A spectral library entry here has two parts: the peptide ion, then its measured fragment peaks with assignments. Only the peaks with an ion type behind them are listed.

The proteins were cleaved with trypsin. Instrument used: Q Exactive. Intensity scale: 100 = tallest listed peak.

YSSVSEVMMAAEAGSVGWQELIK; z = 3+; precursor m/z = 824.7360
m/z: 101.071 | I: 13 [immonium Q]; m/z: 102.056 | I: 46 [immonium E]; m/z: 104.054 | I: 44 [immonium M]; m/z: 129.102 | I: 19 [y(1)-H2O]; m/z: 130.087 | I: 32 [y(1)-NH3]; m/z: 136.076 | I: 100 [immonium Y]; m/z: 143.082 | I: 14 [int AA]; m/z: 147.113 | I: 36 [y(1)]; m/z: 159.092 | I: 31 [immonium W]; m/z: 201.088 | I: 44 [int AE];
m/z: 223.108 | I: 25 [a(2)]; m/z: 233.092 | I: 10 [b(2)-H2O]; m/z: 244.109 | I: 15 [int GW]; m/z: 251.103 | I: 19 [b(2)]; m/z: 258.108 | I: 32 [int QE]; m/z: 260.198 | I: 13 [y(2)]; m/z: 272.124 | I: 12 [int AAE]; m/z: 316.152 | I: 19 [int VSE]; m/z: 320.125 | I: 32 [b(3)-H2O]; m/z: 371.194 | I: 13 [int QEL];
m/z: 372.167 | I: 15 [int GWQ]; m/z: 373.282 | I: 25 [y(3)]; m/z: 502.323 | I: 13 [y(4)]; m/z: 630.384 | I: 17 [y(5)]; m/z: 752.348 | I: 10 [b(7)]; m/z: 865.375 | I: 11 [b(8)-H2O]; m/z: 873.490 | I: 78 [y(7)]; m/z: 883.390 | I: 15 [b(8)]; m/z: 1059.577 | I: 10 [y(9)]; m/z: 1187.643 | I: 14 [y(11)]
Conf.: 0.99

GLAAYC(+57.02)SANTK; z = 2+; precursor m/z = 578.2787
m/z: 115.087 | I: 8 [int AA-CO]; m/z: 129.103 | I: 12 [y(1)-H2O]; m/z: 130.087 | I: 5 [y(1)-NH3]; m/z: 133.043 | I: 8 [immonium C(cam)]; m/z: 136.076 | I: 46 [immonium Y]; m/z: 143.082 | I: 6 [int AA]; m/z: 143.118 | I: 100 [a(2)]; m/z: 147.113 | I: 9 [y(1)]; m/z: 171.113 | I: 76 [b(2)]; m/z: 216.099 | I: 5 [int NT];
m/z: 230.151 | I: 3 [y(2)-H2O]; m/z: 242.151 | I: 44 [b(3)]; m/z: 248.071 | I: 3 [int C(+57.02)S]; m/z: 248.161 | I: 12 [y(2)]; m/z: 285.192 | I: 3 [a(4)]; m/z: 301.097 | I: 5 [int C(+57.02)SA-H2O]; m/z: 313.187 | I: 5 [b(4)]; m/z: 319.109 | I: 5 [int C(+57.02)SA]; m/z: 324.102 | I: 7 [int YC(+57.02)]; m/z: 345.180 | I: 8 [y(3)-NH3];
m/z: 362.205 | I: 17 [y(3)]; m/z: 433.150 | I: 4 [int C(+57.02)SAN]; m/z: 433.242 | I: 10 [y(4)]; m/z: 502.263 | I: 3 [y(5)-H2O]; m/z: 520.274 | I: 29 [y(5)]; m/z: 662.295 | I: 3 [y(6)-H2O]; m/z: 663.279 | I: 4 [y(6)-NH3]; m/z: 680.305 | I: 35 [y(6)]; m/z: 843.369 | I: 25 [y(7)]; m/z: 914.410 | I: 13 [y(8)];
m/z: 985.451 | I: 7 [y(9)]
Conf.: 0.99

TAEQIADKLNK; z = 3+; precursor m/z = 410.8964
m/z: 101.072 | I: 37 [immonium Q]; m/z: 102.056 | I: 22 [immonium E]; m/z: 129.103 | I: 100 [y(1)-H2O]; m/z: 130.087 | I: 24 [y(1)-NH3]; m/z: 145.098 | I: 77 [a(2)]; m/z: 147.113 | I: 28 [y(1)]; m/z: 155.082 | I: 9 [b(2)-H2O]; m/z: 173.093 | I: 38 [b(2)]; m/z: 244.130 | I: 21 [y(2)-NH3]; m/z: 261.156 | I: 22 [y(2)];
m/z: 315.168 | I: 12 [int ADK]; m/z: 329.149 | I: 9 [int AEQ]; m/z: 374.243 | I: 13 [y(3)]; m/z: 428.253 | I: 17 [int IADK]; m/z: 502.336 | I: 19 [y(4)]; m/z: 617.360 | I: 10 [y(5)]; m/z: 688.399 | I: 27 [y(6)]; m/z: 801.478 | I: 10 [y(7)]; m/z: 912.525 | I: 9 [y(8)-NH3]
Conf.: 0.99